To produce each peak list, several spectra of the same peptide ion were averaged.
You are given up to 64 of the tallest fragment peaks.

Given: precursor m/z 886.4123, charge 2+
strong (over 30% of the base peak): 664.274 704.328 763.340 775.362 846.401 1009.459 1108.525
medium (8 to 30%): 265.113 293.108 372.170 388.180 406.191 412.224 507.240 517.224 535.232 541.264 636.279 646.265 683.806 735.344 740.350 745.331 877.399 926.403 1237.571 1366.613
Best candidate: EYIEEVYAAYEQHK
Estimated confidence: very high
Chemical formula: C81H114N18O27
Share of listed intensity explained: 100%
Cleavages seen: 10 of 13
Labelled peaks: 265.113 (a2); 293.108 (b2); 372.170 (IEE internal); 388.180 (b3-18); 406.191 (b3); 412.224 (y3); 507.240 (a4); 517.224 (b4-18); 535.232 (b4); 541.264 (y4); 636.279 (a5); 646.265 (b5-18); 664.274 (b5); 683.806 (y11^2+); 704.328 (y5); 735.344 (a6); 740.350 (y12^2+); 745.331 (b6-18); 763.340 (b6); 775.362 (y6); 846.401 (y7); 877.399 (precursor-18^2+); 926.403 (b7); 1009.459 (y8); 1108.525 (y9); 1237.571 (y10); 1366.613 (y11)

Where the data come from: Sample species: Zea mays. Dissociation method: CID.